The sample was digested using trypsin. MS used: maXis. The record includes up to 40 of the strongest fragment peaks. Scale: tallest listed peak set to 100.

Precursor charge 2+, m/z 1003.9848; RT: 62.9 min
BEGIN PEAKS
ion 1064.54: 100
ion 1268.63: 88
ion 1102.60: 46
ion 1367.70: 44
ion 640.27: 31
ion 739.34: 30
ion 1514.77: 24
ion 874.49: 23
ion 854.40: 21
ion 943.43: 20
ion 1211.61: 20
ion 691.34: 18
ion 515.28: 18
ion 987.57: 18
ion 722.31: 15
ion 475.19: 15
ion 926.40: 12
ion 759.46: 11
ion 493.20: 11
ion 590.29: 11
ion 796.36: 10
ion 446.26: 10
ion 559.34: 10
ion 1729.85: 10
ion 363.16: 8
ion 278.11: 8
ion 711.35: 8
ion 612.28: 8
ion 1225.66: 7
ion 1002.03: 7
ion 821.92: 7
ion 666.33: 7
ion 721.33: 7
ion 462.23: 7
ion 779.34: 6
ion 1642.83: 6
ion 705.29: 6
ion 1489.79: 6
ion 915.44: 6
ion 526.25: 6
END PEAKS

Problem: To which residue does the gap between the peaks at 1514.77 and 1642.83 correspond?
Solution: Peak-to-peak difference 128.06; matches glutamine (Q), residue mass 128.06.

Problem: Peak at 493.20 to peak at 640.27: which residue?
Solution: The residue matching the gap of 147.07 is phenylalanine (F), residue mass 147.07.

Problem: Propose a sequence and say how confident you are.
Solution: NYSQFVGFPIYTWQEK [near certain]

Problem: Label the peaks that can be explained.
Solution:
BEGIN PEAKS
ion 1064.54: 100 [y8]
ion 1268.63: 88 [y10]
ion 1102.60: 46 [none]
ion 1367.70: 44 [y11]
ion 640.27: 31 [b5]
ion 739.34: 30 [b6]
ion 1514.77: 24 [y12]
ion 874.49: 23 [none]
ion 854.40: 21 [y6]
ion 943.43: 20 [b8]
ion 1211.61: 20 [y9]
ion 691.34: 18 [y5]
ion 515.28: 18 [none]
ion 987.57: 18 [none]
ion 722.31: 15 [b6-17]
ion 475.19: 15 [b4-18]
ion 926.40: 12 [b8-17]
ion 759.46: 11 [none]
ion 493.20: 11 [b4]
ion 590.29: 11 [y4]
ion 796.36: 10 [b7]
ion 446.26: 10 [none]
ion 559.34: 10 [none]
ion 1729.85: 10 [y14]
ion 363.16: 8 [internal-SQF]
ion 278.11: 8 [b2]
ion 711.35: 8 [a6]
ion 612.28: 8 [a5]
ion 1225.66: 7 [none]
ion 1002.03: 7 [none]
ion 821.92: 7 [y13(2+)]
ion 666.33: 7 [none]
ion 721.33: 7 [b6-18]
ion 462.23: 7 [internal-SQFV]
ion 779.34: 6 [b7-17]
ion 1642.83: 6 [y13]
ion 705.29: 6 [none]
ion 1489.79: 6 [none]
ion 915.44: 6 [a8]
ion 526.25: 6 [none]
END PEAKS

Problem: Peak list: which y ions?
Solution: y4, y5, y6, y8, y9, y10, y11, y12, y13 and y14.